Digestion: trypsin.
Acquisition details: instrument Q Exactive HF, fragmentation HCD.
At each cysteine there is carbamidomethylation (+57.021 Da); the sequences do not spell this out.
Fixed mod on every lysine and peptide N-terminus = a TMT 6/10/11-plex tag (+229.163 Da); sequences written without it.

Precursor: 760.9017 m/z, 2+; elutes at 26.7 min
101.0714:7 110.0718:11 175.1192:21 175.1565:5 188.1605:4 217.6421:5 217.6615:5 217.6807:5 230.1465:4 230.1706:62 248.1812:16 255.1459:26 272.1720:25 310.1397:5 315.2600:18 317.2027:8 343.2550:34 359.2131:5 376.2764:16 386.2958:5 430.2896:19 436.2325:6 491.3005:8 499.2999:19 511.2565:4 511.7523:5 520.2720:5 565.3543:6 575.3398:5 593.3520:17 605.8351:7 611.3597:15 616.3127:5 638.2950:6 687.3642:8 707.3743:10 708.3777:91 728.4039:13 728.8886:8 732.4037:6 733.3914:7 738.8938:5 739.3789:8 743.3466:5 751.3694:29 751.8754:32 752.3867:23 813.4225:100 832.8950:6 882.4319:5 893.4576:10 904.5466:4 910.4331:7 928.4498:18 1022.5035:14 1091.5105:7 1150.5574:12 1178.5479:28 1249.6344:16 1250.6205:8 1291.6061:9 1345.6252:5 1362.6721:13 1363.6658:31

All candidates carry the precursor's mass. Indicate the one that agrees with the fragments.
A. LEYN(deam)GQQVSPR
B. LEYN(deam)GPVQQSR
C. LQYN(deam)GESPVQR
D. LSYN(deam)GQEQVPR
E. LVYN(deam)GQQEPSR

Best fit: D
Matching b and y ions: 5 for A, 3 for B, 5 for C, 15 for D and 4 for E.

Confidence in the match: almost certain, 99%
Fragment assignments: Q immonium (101.0714), y_1 (175.1192), cleaved tag (230.1706), y_2-NH3 (255.1459), y_2 (272.1720), a_1 (315.2600), b_1 (343.2550), b_2 (430.2896), y_4 (499.2999), a_3 (565.3543), b_3-H2O (575.3398), b_3 (593.3520), b_4 (708.3777), y_6-NH3 (739.3789), parent-NH3++ (752.3867), y_7 (813.4225), b_6 (893.4576), y_8-H2O (910.4331), y_8 (928.4498), b_7 (1022.5035), y_9 (1091.5105), b_8 (1150.5574), y_10 (1178.5479), b_9 (1249.6344)